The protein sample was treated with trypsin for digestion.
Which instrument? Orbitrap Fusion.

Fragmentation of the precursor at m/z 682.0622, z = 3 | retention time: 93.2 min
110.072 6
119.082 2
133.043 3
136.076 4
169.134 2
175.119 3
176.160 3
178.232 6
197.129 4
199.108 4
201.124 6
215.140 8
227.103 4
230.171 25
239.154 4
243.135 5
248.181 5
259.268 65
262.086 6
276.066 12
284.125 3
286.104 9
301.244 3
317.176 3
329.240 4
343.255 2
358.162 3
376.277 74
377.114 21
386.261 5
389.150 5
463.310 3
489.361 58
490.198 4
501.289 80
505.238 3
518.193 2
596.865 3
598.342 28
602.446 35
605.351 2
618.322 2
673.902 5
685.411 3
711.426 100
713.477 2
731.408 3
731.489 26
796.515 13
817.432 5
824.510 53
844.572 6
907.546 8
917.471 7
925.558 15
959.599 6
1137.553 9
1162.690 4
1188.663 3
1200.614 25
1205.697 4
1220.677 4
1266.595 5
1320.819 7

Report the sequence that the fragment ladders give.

In neutral form, the 3+ precursor at m/z 682.0622 has a mass of 2043.165 Da.

y series read C-terminus first; origin at water plus a proton (19.018):
y1 376.277: +357.259 = K(+229.16)
y2 489.361: +113.084 = L/I
y3 602.446: +113.085 = L/I
y4 731.489: +129.043 = E
y5 844.572: +113.083 = L/I
y6 959.599: +115.027 = D
y8 1220.677: +261.078 = a mass that would fit C(+57.02) + T, or M(+15.99) + N
Last y ion to MH+: 823.50 = residues left unassigned

b ladder, starting at 1.007 for a proton, read from the N-terminus:
b1 329.240: +328.233 = V with the terminal +229.16
b2 386.261: +57.021 = G
b3 501.289: +115.028 = D
b4 598.342: +97.053 = P
b5 711.426: +113.084 = L/I
b6 824.510: +113.084 = L/I
b7 925.558: +101.048 = T
b9 1200.614: +275.056 = a mass that would fit C(+57.02) + D

Between the cleavages of b 925.558 and y 959.599, by the precursor mass: 160.02 = C(+57.02)

The peptide matched here is [TMT6plex]-VGDPLITC[Carbamidomethyl]DLELIK[TMT6plex]; its mass is calculated as 2043.169 Da. The steps do not tell L from I, so the letters chosen there are not shown by the ladders.

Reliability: 0.99
Annotation: 133.043 is C(cam) immonium, 197.129 is IT-H2O internal, 215.140 is IT internal, 230.171 is cleaved tag, 243.135 is LE internal, 262.086 is TC[Carbamidomethyl] internal, 276.066 is C[Carbamidomethyl]D internal, 301.244 is a1, 329.240 is b1, 358.162 is DLE internal, 376.277 is y1, 377.114 is TC[Carbamidomethyl]D internal, 386.261 is b2, 389.150 is C[Carbamidomethyl]DL internal, 489.361 is y2, 490.198 is ITC[Carbamidomethyl]D internal, 501.289 is b3, 518.193 is C[Carbamidomethyl]DLE internal, 598.342 is b4, 602.446 is y3, 711.426 is b5, 713.477 is y4-H2O, 731.489 is y4, 796.515 is a6, 824.510 is b6, 844.572 is y5, 907.546 is b7-H2O, 925.558 is b7, 959.599 is y6, 1200.614 is b9, 1220.677 is y8